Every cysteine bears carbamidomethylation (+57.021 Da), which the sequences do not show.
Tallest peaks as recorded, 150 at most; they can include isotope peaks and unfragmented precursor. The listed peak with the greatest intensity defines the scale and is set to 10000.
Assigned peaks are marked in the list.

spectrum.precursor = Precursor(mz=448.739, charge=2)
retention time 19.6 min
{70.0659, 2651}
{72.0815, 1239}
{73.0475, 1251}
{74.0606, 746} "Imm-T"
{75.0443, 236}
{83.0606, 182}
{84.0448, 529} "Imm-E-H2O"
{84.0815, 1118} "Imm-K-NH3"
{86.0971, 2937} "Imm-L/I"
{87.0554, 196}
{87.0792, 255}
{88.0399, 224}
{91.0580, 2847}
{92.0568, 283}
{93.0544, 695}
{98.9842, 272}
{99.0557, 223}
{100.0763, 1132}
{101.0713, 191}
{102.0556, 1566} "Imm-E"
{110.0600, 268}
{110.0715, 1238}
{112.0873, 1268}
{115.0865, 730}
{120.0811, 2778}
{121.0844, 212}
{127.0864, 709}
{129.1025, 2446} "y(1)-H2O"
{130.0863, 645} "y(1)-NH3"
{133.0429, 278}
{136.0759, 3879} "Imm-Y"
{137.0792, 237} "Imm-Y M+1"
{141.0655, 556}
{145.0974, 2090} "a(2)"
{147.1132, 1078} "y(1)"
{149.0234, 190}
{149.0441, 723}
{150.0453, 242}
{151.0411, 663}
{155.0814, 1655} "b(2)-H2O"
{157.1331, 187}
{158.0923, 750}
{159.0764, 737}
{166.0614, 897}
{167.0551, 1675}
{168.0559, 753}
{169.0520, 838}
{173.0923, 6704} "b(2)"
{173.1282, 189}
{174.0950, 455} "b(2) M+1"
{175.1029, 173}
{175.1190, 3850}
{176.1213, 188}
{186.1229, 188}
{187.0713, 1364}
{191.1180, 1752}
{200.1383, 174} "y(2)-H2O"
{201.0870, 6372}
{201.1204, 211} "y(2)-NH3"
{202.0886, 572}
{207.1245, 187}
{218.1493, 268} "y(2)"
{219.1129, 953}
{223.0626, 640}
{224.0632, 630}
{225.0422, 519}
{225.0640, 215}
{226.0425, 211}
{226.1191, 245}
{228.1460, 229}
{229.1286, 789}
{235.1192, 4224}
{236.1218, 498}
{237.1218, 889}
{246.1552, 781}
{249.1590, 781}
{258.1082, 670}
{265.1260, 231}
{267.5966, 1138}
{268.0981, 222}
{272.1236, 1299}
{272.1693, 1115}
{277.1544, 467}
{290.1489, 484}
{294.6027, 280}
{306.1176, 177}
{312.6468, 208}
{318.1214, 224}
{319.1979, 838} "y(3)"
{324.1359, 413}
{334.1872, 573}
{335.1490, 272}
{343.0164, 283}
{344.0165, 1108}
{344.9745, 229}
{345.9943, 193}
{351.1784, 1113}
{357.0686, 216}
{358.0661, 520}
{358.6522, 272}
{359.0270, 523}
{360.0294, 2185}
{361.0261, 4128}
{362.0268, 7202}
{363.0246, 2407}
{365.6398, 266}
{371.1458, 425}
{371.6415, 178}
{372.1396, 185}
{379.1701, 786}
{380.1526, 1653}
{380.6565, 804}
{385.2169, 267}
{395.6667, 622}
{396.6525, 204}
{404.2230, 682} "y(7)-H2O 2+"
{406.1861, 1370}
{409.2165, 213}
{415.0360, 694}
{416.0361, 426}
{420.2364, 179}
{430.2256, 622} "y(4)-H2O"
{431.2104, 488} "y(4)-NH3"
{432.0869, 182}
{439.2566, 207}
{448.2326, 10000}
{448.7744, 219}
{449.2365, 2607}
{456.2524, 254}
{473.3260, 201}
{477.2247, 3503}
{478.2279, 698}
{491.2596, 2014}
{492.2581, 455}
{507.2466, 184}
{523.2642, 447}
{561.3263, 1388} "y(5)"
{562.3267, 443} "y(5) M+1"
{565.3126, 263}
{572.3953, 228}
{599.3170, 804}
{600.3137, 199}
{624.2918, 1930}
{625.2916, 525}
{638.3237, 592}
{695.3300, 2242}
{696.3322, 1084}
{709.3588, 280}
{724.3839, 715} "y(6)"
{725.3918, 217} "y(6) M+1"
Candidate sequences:
#1 ATYIETAK [very likely, 95%]
Modifications: none
Chemical formula: C40H65N9O14
Theoretical neutral mass: 895.4651 Da
Intensity explained: 21%
Source protein: FAS1-like dehydratase domain-containing protein (FRAAL3372, Q0RKE2)
Location: 131-138
Protein's organism: Frankia alni
Neutral mass: 895.463 Da
Another precursor seems to contribute: AEAFAACR, charge 2, m/z 448.21; its peaks: 175.1190 [y(1)], 201.0870 [b(2)], 272.1236 [b(3)], 335.1490 [y(2)], 406.1861 [y(3)], 477.2247 [y(4)], 624.2918 [y(5)], 695.3300 [y(6)]

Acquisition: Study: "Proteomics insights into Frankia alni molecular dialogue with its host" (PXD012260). The sample analysed here came from Frankia alni ACN14a. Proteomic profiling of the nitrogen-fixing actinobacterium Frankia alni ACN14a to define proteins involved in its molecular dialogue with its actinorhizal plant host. Proteolysis: trypsin. Measured on Q Exactive.